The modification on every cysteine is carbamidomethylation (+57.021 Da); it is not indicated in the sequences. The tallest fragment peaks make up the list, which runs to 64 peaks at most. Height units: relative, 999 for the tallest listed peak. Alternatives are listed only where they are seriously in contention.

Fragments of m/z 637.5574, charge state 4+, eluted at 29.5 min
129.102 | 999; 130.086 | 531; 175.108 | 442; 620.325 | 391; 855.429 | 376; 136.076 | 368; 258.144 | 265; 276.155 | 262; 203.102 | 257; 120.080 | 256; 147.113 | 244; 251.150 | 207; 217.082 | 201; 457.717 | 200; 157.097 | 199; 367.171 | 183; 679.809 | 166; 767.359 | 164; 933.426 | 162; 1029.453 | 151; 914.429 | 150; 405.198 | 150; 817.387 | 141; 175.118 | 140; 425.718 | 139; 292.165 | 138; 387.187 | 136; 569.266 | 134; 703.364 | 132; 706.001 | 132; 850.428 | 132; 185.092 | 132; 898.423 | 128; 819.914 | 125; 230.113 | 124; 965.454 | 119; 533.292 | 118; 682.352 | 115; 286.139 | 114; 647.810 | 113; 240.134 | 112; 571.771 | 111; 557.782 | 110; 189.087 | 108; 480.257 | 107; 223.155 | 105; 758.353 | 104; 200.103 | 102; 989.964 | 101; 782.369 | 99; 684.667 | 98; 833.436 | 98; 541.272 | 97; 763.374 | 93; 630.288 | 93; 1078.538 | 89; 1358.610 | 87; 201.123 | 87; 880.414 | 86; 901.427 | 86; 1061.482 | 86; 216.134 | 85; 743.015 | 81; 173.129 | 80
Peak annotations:
* 129.10 = y1-H2O
* 130.09 = y1-NH3
* 175.11 = a2
* 620.33 = y5
* 136.08 = immonium Y
* 258.14 = y2-H2O
* 276.16 = y2
* 203.10 = b2
* 120.08 = immonium F
* 147.11 = y1
* 251.15 = internal HL
* 217.08 = internal SE
* 457.72 = y7²⁺
* 367.17 = internal TQH
* 679.81 = y11²⁺
* 767.36 = y6
* 933.43 = y15²⁺
* 1029.45 = y8
* 914.43 = y7
* 405.20 = y3
* 817.39 = b14²⁺
* 425.72 = y7-CH4SO²⁺
* 292.17 = internal YK
* 387.19 = y3-H2O
* 569.27 = b5
* 703.36 = y6-CH4SO
* 706.00 = y17³⁺
* 850.43 = y7-CH4SO
* 185.09 = b2-H2O
* 898.42 = b8
* 230.11 = internal TQ
* 965.45 = y8-CH4SO
* 533.29 = y4
* 682.35 = b6
* 286.14 = b3-H2O
* 647.81 = y11-CH4SO²⁺
* 571.77 = y9²⁺
* 189.09 = internal SE-CO
* 480.26 = internal TQHL
* 223.16 = internal HL-CO
* 989.96 = y16²⁺
* 782.37 = y19³⁺
* 541.27 = a5
* 1078.54 = y9-CH4SO
* 1358.61 = y11
* 201.12 = internal LS
* 880.41 = b8-H2O
* 901.43 = y15-CH4SO²⁺
* 1061.48 = b9
* 216.13 = internal KS
* 173.13 = internal LS-CO
Peptide matches:
#1 TTTQHLSEYKSELDFM(ox)SKEEK - 0.99
Formula: C109H171N27O41S
Calculated mass: 2546.1846 Da
Precursor error: +6.2 ppm
Cleavages seen: 16 of 20
Protein: Titin (TTN, Q8WZ42)
Protein positions: 33137-33157
Protein's organism: Homo sapiens
Precursor neutral mass: 2546.200 Da
Residues the ladder does not order: T3-Q4, S7-E8, S11-E12

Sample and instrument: Sample origin: Homo sapiens. Recorded for this sample: clinical group: histologically normal; time: fetal; material: heart; extract: basic reversed-phase peptide fractionation; method: basic reversed-phase fractionation, LTQ Orbitrap Elite; fraction: 21. These are HCD spectra.